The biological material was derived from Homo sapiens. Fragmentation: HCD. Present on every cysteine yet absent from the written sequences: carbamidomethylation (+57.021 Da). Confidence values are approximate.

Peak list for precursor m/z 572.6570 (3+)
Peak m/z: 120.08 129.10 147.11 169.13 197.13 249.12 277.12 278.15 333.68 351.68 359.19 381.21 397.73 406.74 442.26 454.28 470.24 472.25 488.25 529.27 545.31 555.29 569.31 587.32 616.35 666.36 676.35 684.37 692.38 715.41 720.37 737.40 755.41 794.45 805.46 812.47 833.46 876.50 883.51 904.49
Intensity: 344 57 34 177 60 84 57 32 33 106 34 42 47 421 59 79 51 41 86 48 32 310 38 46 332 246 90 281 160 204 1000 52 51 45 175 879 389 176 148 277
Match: RSEVTFLAPVTRPDK, 99%
Modified residues: none
Protein's organism: Homo sapiens
Neutral mass: 1714.949 Da
Identified fragments: F immonium at 120.08, y1-H2O at 129.10, y1 at 147.11, internal-PV-CO at 169.13, internal-PV at 197.13, internal-TF at 249.12, b5-H2O++ at 278.15, b6-H2O++ at 351.68, y3 at 359.19, y7-H2O++ at 397.73, y7++ at 406.74, y8++ at 442.26, internal-PVTR at 454.28, internal-TRPD at 470.24, b4 at 472.25, b5-H2O at 555.29, y5 at 616.35, internal-PVTRPD at 666.36, a6 at 692.38, y6 at 715.41, b6 at 720.37, a7 at 805.46, y7 at 812.47, b7 at 833.46, a8 at 876.50, y8 at 883.51, b8 at 904.49